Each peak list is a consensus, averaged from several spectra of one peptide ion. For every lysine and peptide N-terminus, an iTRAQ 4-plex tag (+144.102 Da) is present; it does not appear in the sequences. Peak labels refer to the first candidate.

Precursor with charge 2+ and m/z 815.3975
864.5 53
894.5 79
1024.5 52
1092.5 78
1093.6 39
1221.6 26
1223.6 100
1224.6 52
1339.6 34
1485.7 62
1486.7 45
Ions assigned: y(7) at 894.5; y(10) at 1223.6; b(6) at 864.5; b(8) at 1092.5; b(9) at 1221.6; b(8) isotope at 1093.6; y(10) isotope at 1224.6
Suggested sequence: FDSLEQLDEFSR - strong, 90%
Molecular formula: C69[13C]3H108N17[15N]O25; Theoretical neutral mass: 1628.7804 Da; Explained intensity: 69%; Bond coverage: 5 of 11; From protein: Cytochrome b559 subunit alpha (psbE, P56779); Protein positions: 70-81

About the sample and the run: Sample species: Arabidopsis thaliana. These are CID spectra. Expect fragment mass errors of up to 0.5 m/z.